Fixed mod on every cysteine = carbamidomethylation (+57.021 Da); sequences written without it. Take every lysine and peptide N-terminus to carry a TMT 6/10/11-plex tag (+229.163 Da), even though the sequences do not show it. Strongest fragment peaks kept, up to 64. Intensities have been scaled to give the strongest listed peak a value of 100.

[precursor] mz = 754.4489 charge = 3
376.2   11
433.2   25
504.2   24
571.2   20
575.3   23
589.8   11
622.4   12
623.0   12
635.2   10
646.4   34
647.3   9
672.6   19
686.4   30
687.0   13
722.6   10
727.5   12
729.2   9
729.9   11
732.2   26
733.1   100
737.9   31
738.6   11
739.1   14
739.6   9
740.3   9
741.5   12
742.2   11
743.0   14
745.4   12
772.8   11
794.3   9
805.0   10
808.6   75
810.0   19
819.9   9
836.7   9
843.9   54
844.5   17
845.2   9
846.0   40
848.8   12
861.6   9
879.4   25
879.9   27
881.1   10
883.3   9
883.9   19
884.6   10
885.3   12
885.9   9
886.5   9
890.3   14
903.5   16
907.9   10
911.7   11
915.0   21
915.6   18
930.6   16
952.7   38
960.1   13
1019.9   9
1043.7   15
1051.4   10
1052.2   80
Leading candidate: ILDKEGEQMLAAAGK
Est. probability: 99%
Not ruled out: none
Calculated monoisotopic mass: 2260.3069 Da
Bonds covered: 10 of 14
From protein: Ribosomal RNA large subunit methyltransferase H (rlmH, P0A8J0)
Location: 52-66
Assignments:
376.2  y1
433.2  y2
504.2  y3
575.3  y4
646.4  y5
846.0  y12²⁺
903.5  y13²⁺
960.1  y14²⁺
571.2  b3
622.4  b7²⁺
686.4  b8²⁺
808.6  b10²⁺
843.9  b11²⁺
879.4  b12²⁺
915.0  b13²⁺
647.3  y5 M+1

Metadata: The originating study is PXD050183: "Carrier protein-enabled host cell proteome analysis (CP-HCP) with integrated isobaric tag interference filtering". Sample from Escherichia coli. The sample: strain: DH5-alpha; material: cell lysate digest; medium: LB broth. Peptides were produced with trypsin as the protease. Instrument used: Orbitrap Fusion. Fragmentation used: CID. Fragment tolerance: 0.5 m/z.